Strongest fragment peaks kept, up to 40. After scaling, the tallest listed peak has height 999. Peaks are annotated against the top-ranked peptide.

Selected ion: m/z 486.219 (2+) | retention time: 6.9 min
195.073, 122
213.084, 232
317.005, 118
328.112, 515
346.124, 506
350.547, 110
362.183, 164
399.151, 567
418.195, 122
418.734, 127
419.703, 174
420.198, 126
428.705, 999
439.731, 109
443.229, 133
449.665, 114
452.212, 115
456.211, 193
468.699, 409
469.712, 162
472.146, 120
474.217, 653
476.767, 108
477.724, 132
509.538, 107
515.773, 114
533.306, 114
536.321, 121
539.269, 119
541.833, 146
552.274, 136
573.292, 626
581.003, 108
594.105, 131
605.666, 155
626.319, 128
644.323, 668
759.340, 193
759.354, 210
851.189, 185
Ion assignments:
346.124	y3 +PDD
474.217	y4 +K
573.292	y5 +V
644.323	y6 +A
759.354	y7 +D
428.705	y8^2 +P
213.084	b2 +DP
328.112	b3 +D
399.151	b4 +A
626.319	b6 +VK
362.183	b7^2 +P
419.703	b8^2 +D
456.211	y4-H2O
420.198	y8-NH3^2
195.073	b2-H2O
ID: DPDAVKPDD
Probability correct: 0.99
Next best: none
Modified residues: none | Monoisotopic mass: 970.4244 Da | Intensity explained: 63% | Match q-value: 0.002 | Protein match: Calnexin (Canx, P35564) | Protein positions: 296-304 | Protein's organism: Mus musculus | Measured neutral mass: 970.423 Da

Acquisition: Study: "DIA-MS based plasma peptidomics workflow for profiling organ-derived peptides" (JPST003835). In terms of species, the sample is from Mus musculus. Sample conditions: material: pancreas; extract: endogenous peptide extract. Data were acquired on peptides that had not been treated with a protease. Instrument for these spectra: timsTOF HT.